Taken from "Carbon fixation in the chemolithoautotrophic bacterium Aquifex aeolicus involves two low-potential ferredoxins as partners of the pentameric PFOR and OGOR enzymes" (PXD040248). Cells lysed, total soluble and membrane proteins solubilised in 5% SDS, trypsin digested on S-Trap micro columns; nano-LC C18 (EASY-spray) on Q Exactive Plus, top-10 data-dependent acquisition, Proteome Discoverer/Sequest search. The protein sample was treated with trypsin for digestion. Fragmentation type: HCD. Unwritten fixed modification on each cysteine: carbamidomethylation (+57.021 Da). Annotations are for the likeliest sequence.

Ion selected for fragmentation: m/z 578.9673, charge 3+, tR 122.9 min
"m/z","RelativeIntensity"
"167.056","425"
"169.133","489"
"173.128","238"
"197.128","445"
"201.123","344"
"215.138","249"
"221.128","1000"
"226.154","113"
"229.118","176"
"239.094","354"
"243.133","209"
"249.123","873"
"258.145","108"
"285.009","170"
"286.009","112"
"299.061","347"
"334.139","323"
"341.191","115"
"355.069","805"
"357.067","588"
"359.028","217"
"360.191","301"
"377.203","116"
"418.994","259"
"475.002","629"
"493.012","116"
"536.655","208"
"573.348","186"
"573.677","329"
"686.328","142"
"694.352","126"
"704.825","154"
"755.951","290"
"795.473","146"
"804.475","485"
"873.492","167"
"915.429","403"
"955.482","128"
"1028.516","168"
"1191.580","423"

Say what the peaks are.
[(341.191, "y3 +GHK"), (686.328, "y6 +DMV"), (915.429, "y8 +TQ"), (1028.516, "y9 +I"), (1191.580, "y10 +Y"), (694.352, "y12 2+ +PV"), (249.123, "b2 +TF"), (221.128, "a2"), (360.191, "internal-PVY")]

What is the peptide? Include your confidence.
TFVPVYITQDMVGHK
Reliability: 0.99

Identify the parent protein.
Small ribosomal subunit protein uS19 (rpsS, O66435), residues 148 to 162.

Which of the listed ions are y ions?
y3, y6, y8, y9, y10 and y12.

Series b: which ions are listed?
b2.